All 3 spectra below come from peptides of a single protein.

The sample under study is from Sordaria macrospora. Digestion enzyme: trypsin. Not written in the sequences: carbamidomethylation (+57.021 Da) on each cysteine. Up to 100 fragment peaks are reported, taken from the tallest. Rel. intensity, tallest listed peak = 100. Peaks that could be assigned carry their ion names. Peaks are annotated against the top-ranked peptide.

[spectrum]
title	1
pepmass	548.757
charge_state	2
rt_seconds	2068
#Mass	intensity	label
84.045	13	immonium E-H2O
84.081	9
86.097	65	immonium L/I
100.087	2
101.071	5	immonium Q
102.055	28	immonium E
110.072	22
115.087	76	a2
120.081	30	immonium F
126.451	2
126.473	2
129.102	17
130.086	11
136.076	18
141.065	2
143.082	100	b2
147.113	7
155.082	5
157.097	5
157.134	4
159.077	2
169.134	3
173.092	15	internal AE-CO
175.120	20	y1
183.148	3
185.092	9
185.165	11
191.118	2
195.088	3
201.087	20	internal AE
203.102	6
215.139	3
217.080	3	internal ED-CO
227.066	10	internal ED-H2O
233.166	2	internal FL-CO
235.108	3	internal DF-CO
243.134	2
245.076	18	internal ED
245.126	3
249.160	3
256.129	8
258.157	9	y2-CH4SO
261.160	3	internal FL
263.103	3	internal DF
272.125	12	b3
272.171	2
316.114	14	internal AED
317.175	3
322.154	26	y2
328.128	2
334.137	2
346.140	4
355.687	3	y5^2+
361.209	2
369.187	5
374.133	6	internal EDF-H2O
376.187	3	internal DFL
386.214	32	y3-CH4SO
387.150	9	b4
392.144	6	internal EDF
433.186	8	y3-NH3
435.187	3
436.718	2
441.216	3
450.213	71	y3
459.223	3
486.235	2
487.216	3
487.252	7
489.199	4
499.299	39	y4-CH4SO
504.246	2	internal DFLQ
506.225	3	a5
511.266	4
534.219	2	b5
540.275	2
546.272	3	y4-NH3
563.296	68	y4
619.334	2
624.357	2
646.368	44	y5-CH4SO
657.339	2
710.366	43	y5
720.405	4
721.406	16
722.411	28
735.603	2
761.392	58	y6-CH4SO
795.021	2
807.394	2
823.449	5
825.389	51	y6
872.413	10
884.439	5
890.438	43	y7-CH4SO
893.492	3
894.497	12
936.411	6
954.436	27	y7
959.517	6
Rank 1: AAEDFLQM[Oxidation]R (very high)

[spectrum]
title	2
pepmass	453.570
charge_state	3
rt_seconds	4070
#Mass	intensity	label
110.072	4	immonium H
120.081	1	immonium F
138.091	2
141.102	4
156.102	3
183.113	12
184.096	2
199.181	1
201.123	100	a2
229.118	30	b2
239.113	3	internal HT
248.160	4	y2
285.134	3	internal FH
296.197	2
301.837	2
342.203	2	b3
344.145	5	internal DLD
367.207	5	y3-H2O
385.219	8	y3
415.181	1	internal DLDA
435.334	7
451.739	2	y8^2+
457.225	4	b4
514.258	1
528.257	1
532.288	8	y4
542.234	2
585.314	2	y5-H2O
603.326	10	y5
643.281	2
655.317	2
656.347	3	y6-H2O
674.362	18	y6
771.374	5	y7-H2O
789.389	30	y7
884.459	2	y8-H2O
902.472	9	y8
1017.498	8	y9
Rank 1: DLLDLDAAFHTK (very high)

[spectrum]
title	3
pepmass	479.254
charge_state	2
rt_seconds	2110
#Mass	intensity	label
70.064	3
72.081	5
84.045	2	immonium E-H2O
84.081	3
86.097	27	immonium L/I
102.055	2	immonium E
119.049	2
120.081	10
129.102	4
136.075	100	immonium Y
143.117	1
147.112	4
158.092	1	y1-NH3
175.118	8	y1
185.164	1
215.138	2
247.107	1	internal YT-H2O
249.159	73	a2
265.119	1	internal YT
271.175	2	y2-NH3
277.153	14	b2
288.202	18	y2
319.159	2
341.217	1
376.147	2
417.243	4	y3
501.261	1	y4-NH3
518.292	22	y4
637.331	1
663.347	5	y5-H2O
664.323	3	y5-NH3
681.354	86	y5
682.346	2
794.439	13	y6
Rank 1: YLYTELR (very high)

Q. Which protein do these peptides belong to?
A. Protein kinase domain-containing protein (SMACR_02970, A0A8S9A330).

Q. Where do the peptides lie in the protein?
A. DLLDLDAAFHTK (104-115), YLYTELR (265-271), AAEDFLQMR (576-584).

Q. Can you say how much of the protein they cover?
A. The covered part amounts to 28 of 619 residues (5%).